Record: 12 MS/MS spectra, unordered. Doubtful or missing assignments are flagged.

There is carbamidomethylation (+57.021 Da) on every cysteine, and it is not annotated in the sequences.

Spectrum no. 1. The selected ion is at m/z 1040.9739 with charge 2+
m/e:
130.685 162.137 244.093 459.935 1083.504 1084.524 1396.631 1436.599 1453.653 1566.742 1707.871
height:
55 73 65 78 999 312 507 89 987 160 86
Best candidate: DGVNELGPTDPTSNTSSAYR - possible
Peak assignments: 1083.504 [y10]; 1396.631 [y13]; 1453.653 [y14]; 1566.742 [y15]; 244.093 [NE internal]

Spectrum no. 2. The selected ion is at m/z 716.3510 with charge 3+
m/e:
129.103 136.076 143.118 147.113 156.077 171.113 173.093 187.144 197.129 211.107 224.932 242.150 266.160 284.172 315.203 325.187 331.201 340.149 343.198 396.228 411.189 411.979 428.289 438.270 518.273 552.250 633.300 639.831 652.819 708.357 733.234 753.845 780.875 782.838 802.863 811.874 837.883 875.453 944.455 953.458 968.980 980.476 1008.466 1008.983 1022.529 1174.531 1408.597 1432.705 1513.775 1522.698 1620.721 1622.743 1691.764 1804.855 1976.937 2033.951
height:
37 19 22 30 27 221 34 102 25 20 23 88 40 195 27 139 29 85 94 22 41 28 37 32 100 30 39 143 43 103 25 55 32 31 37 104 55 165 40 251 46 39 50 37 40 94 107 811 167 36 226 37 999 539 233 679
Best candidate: LGATLANSDRSEEAVDAYHK - confident
Peak assignments: 147.113 [y1]; 284.172 [y2]; 518.273 [y4]; 633.300 [y5]; 652.819 [y11 2+]; 753.845 [y13 2+]; 1620.721 [y14]; 1691.764 [y15]; 1804.855 [y16]; 953.458 [y17 2+]; 1976.937 [y18]; 2033.951 [y19]; 171.113 [b2]; 242.150 [b3]; 343.198 [b4]; 129.103 [y1-H2O]; 266.160 [y2-H2O]; 944.455 [y17-H2O 2+]; 325.187 [b4-H2O]; 438.270 [b5-H2O]; 143.118 [a2]; 315.203 [a4]; 173.093 [AT internal]; 136.076 [immonium Y]

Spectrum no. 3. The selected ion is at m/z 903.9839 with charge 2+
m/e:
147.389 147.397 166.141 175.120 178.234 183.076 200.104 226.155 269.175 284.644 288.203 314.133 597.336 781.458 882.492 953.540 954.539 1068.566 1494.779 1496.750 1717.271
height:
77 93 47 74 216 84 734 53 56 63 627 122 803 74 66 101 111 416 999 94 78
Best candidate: AQIPDTIDATALPPDLR - confident
Peak assignments: 175.120 [y1]; 288.203 [y2]; 597.336 [y5]; 781.458 [y7]; 953.540 [y9]; 1068.566 [y10]; 1494.779 [y14]; 200.104 [b2]; 183.076 [b2-NH3]; 314.133 [PDT internal]; 954.539 [y9 13C]

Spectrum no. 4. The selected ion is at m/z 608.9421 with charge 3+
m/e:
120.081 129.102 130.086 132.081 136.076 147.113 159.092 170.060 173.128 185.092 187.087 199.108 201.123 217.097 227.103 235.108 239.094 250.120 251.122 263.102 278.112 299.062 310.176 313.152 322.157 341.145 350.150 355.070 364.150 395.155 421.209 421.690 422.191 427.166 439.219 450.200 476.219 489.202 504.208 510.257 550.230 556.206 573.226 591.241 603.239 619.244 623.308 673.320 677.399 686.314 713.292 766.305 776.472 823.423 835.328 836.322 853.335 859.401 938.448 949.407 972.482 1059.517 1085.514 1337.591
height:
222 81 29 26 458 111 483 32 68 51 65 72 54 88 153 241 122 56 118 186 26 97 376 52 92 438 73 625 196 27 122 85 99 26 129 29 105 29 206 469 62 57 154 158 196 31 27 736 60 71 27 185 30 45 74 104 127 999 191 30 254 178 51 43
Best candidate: FDPENYSIWYAEYK - confident
Peak assignments: 147.113 [y1]; 310.176 [y2]; 439.219 [y3]; 510.257 [y4]; 673.320 [y5]; 859.401 [y6]; 972.482 [y7]; 1059.517 [y8]; 263.102 [b2]; 489.202 [b4]; 603.239 [b5]; 766.305 [b6]; 853.335 [b7]; 129.102 [y1-H2O]; 130.086 [y1-NH3]; 421.209 [y3-H2O]; 422.191 [y3-NH3]; 421.690 [y6-NH3 2+]; 835.328 [b7-H2O]; 235.108 [a2]; 173.128 [SI-CO internal]; 199.108 [PE-CO internal]; 201.123 [SI internal]; 227.103 [PE internal]; 250.120 [NY-CO internal]; 278.112 [NY internal]; 322.157 [WY-CO internal]; 341.145 [PEN internal]; 350.150 [WY internal]; 364.150 [YAE internal]; 504.208 [PENY internal]; 550.230 [WYAE internal]; 591.241 [PENYS internal]; 120.081 [immonium F]; 136.076 [immonium Y]; 159.092 [immonium W]

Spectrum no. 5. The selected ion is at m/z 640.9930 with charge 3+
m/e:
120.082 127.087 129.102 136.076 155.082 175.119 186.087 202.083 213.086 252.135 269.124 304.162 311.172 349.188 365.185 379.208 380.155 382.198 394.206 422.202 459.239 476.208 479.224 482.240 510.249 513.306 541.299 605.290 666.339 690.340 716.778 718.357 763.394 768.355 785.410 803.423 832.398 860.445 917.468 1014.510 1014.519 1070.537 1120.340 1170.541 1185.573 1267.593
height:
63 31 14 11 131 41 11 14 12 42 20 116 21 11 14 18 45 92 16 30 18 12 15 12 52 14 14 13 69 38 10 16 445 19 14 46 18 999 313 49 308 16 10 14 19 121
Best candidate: SNLVTRQGTSNPDYRGR - probable
Peak assignments: 175.119 [y1]; 666.339 [y5]; 763.394 [y6]; 382.198 [y6 2+]; 860.445 [y15 2+]; 917.468 [y16 2+]; 202.083 [b2]; 186.087 [QG internal]; 213.086 [PD internal]; 136.076 [immonium Y]

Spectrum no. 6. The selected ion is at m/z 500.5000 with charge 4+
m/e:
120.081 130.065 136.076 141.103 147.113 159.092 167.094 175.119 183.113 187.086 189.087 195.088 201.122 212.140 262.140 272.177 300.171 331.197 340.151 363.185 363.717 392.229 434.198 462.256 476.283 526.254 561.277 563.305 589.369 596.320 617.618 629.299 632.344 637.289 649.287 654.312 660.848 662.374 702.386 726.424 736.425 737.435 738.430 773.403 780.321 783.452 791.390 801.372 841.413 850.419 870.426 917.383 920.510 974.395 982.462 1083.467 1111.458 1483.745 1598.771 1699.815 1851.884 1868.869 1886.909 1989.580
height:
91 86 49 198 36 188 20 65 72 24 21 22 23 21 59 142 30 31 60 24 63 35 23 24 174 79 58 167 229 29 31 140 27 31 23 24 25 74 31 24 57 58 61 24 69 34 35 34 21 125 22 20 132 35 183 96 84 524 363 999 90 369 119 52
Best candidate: LWTDYERDHGHLSTLR - confident
Peak assignments: 175.119 [y1]; 476.283 [y4]; 589.369 [y5]; 726.424 [y6]; 363.717 [y6 2+]; 783.452 [y7]; 392.229 [y7 2+]; 920.510 [y8]; 596.320 [y10 2+]; 660.848 [y11 2+]; 1483.745 [y12]; 1598.771 [y13]; 1699.815 [y14]; 850.419 [y14 2+]; 629.299 [y15 3+]; 300.171 [b2]; 637.289 [b10 2+]; 841.413 [y14-H2O 2+]; 1868.869 [y15-NH3]; 272.177 [a2]; 167.094 [HG-CO internal]; 183.113 [LS-H2O internal]; 189.087 [ST internal]; 195.088 [HG internal]; 201.122 [LS internal]; 136.076 [immonium Y]; 159.092 [immonium W]

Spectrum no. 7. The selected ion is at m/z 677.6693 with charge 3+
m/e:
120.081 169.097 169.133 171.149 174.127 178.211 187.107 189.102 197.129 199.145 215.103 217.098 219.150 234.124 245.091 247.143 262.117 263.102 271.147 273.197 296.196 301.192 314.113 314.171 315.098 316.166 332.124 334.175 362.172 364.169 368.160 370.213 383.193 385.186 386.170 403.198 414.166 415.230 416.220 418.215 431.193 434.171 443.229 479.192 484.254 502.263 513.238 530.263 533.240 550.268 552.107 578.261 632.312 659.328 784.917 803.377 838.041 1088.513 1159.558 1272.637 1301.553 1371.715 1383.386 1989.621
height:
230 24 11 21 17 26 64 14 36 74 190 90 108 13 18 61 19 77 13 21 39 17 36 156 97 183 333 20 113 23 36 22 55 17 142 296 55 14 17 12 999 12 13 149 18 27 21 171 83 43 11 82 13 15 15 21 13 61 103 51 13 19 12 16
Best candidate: FNSDPVVLAGDLYEHAQR - probable
Peak assignments: 803.377 [y6]; 1088.513 [y9]; 1159.558 [y10]; 1272.637 [y11]; 1371.715 [y12]; 262.117 [b2]; 245.091 [b2-NH3]; 332.124 [b3-NH3]; 234.124 [a2]; 120.081 [immonium F]

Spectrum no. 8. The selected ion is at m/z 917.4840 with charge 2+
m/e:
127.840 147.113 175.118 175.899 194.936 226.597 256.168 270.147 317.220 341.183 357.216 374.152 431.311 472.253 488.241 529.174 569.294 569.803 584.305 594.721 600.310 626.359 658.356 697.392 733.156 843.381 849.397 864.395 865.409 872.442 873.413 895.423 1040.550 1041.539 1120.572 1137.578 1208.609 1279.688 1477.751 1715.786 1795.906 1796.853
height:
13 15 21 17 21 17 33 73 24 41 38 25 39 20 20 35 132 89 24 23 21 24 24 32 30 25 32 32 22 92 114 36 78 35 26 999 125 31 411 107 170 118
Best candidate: AALTPTAAPPAPWANTQR - probable
Peak assignments: 175.118 [y1]; 872.442 [y7]; 1137.578 [y10]; 569.294 [y10 2+]; 1208.609 [y11]; 1477.751 [y14]; 256.168 [b3]; 357.216 [b4]; 626.359 [b7]; 697.392 [b8]; 1120.572 [y10-NH3]; 270.147 [PTA internal]; 341.183 [PTAA internal]

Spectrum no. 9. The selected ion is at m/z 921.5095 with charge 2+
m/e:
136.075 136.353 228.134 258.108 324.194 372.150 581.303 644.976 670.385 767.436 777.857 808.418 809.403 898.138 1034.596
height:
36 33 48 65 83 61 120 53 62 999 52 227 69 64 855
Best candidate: (pyro)-QLVQENIPGLPPGGGLAAK - probable
Peak assignments: 670.385 [y8]; 767.436 [y9]; 1034.596 [y12]; 324.194 [b3]; 581.303 [b5]; 808.418 [b7]; 228.134 [VQ internal]; 258.108 [QE internal]; 372.150 [QEN internal]

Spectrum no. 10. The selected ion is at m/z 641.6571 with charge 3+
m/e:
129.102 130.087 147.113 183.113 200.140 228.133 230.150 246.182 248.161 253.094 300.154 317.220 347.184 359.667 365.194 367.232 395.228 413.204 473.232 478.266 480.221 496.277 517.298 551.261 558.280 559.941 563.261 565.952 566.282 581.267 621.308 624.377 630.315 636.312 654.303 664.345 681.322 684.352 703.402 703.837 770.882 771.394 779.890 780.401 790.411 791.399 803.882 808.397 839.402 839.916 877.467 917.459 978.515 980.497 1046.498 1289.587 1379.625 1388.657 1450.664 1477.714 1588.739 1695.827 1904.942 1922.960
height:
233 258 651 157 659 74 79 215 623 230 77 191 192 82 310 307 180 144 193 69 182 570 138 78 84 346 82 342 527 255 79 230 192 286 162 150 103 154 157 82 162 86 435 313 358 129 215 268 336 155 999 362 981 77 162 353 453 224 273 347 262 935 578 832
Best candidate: NLHDALSGHTSSSVAEAVK - confident
Peak assignments: 147.113 [y1]; 246.182 [y2]; 317.220 [y3]; 517.298 [y5]; 703.402 [y7]; 877.467 [y9]; 978.515 [y10]; 558.280 [y11 2+]; 630.315 [y13 2+]; 779.890 [y16 2+]; 1695.827 [y17]; 565.952 [y17 3+]; 228.133 [b2]; 365.194 [b3]; 480.221 [b4]; 551.261 [b5]; 664.345 [b6]; 808.397 [b8]; 473.232 [b9 2+]; 1046.498 [b10]; 654.303 [b13 2+]; 703.837 [b14 2+]; 1477.714 [b15]; 803.882 [b16 2+]; 839.402 [b17 2+]; 129.102 [y1-H2O]; 130.087 [y1-NH3]; 621.308 [y13-H2O 2+]; 770.882 [y16-H2O 2+]; 839.916 [y17-NH3 2+]; 347.184 [b3-H2O]; 1289.587 [b13-H2O]; 1388.657 [b14-H2O]; 1588.739 [b16-H2O]; 200.140 [a2]; 780.401 [a8]; 1922.960 [prec]; 253.094 [HD internal]; 300.154 [DAL internal]; 566.282 [y17 3+ 13C]

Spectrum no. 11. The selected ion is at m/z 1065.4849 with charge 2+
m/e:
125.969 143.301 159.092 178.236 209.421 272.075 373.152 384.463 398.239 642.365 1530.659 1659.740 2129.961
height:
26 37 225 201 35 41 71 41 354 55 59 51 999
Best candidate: ADWVQNCDQEEIMLPGPK - possible
Peak assignments: 398.239 [y4]; 642.365 [y6]; 373.152 [b3]; 2129.961 [prec]; 159.092 [immonium W]

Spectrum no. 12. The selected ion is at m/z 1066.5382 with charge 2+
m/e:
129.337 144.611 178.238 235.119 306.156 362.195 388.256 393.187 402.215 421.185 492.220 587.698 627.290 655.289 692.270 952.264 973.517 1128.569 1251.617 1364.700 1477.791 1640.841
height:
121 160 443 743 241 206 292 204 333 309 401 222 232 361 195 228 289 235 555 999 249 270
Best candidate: GEPHAYILYDSIDAAQAAVK - probable
Peak assignments: 388.256 [y4]; 973.517 [y10]; 1251.617 [y12]; 1364.700 [y13]; 1477.791 [y14]; 1640.841 [y15]; 421.185 [b4]; 492.220 [b5]; 655.289 [b6]; 393.187 [a4]; 627.290 [a6]; 235.119 [PH internal]; 306.156 [PHA internal]

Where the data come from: Organisms in this study: Spodoptera frugiperda and Trichoplusia ni. Protein digestion was performed with trypsin. Peaks come from MaxQuant's processed lists, in which most multiply charged fragments are given as 1+.